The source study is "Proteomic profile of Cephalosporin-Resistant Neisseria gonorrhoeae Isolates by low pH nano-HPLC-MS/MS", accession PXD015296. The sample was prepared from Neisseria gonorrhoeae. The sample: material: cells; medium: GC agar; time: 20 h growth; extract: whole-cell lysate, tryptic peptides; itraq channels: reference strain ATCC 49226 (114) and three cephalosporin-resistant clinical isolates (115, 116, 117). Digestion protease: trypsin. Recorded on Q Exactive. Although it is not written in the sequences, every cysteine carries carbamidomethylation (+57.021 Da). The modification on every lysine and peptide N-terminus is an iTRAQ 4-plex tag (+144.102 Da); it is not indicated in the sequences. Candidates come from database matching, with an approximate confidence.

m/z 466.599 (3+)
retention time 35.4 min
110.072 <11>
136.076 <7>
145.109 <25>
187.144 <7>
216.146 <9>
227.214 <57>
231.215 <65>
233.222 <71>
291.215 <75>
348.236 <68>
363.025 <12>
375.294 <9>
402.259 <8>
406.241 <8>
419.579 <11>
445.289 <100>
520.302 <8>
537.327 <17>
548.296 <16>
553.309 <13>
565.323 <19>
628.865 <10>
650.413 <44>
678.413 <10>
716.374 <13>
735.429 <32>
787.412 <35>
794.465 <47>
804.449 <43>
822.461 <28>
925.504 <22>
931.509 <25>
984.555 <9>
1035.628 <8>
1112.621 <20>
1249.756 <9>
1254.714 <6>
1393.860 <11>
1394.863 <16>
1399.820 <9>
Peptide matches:
#1 RTYIGSMPGK | very high
Modified residues: only the fixed ones; Monoisotopic mass: 1396.7740 Da; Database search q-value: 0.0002
Labelled peaks: immonium Y (136.076) | cleaved tag (145.109) | y1+ (291.215) | y2+ (348.236) | b2+ (402.259) | y3+ (445.289) | a3+ (537.327) | b3-NH3+ (548.296) | b3+ (565.323) | a4+ (650.413) | b4+ (678.413) | b5+ (735.429) | a6+ (794.465) | b6-H2O+ (804.449) | b6+ (822.461)